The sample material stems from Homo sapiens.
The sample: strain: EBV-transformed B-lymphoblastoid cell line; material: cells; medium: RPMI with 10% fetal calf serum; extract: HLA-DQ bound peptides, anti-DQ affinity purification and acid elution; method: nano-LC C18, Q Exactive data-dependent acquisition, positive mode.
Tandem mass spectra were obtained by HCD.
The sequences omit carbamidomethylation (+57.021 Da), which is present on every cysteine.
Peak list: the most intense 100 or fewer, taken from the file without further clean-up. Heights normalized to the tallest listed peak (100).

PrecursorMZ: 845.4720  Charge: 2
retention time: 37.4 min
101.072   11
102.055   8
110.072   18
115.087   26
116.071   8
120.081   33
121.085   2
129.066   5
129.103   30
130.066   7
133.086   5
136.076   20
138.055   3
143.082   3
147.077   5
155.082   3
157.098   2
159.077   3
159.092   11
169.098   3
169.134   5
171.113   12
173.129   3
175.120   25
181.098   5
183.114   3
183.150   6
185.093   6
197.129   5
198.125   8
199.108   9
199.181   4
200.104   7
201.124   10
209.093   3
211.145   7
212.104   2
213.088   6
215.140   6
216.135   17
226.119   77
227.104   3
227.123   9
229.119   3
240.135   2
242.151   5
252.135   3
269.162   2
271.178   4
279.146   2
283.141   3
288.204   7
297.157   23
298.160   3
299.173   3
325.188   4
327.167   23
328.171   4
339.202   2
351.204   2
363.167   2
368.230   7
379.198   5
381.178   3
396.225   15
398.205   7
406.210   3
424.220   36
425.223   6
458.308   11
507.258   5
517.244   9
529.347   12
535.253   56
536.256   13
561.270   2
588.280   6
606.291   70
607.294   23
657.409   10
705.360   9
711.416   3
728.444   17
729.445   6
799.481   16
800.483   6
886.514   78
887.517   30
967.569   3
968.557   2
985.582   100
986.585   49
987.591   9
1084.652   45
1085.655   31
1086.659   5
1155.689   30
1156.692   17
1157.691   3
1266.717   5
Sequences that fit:
1) [Gln->pyro-Glu]-QPTPQAVVSAAQAGLLR	99%
Molecular formula: C74H124N22O23
Theoretical neutral mass: 1688.9210 Da
Explained intensity: 78%
Backbone bonds with an ion: 12 of 16
Protein: Secretory carrier-associated membrane protein 2 (SCAMP2, O15127)
Residues the ladder does not order: Q1-P2, T3-Q5, G14-L15
Fragment annotation:
101.072,imm Q
115.087,AA-CO internal
129.066,AG internal
143.082,AA internal
159.077,SA internal
171.113,AV internal
175.120,y1
181.098,a2
198.125,PQ-CO internal
199.108,PT internal
200.104,QA internal
209.093,b2
226.119,PQ internal
227.123,PQ internal iso1
242.151,AGL internal
271.178,y2-NH3
288.204,y2
297.157,PQA internal
298.160,PQA internal iso1
299.173,QAV internal
327.167,TPQ internal
328.171,TPQ internal iso1
396.225,PQAV internal
398.205,TPQA internal
424.220,PTPQ internal
425.223,PTPQ internal iso1
458.308,y4
507.258,a5
517.244,b5-H2O
529.347,y5
535.253,b5
536.256,b5 iso1
588.280,b6-H2O
606.291,b6
607.294,b6 iso1
657.409,y6
705.360,b7
711.416,y7-NH3
728.444,y7
729.445,y7 iso1
799.481,y8
800.483,y8 iso1
886.514,y9
887.517,y9 iso1
967.569,y10-H2O
968.557,y10-NH3
985.582,y10
986.585,y10 iso1
987.591,y10 iso2
1084.652,y11
1085.655,y11 iso1
1086.659,y11 iso2
1155.689,y12
1156.692,y12 iso1
1157.691,y12 iso2
1266.717,y13-NH3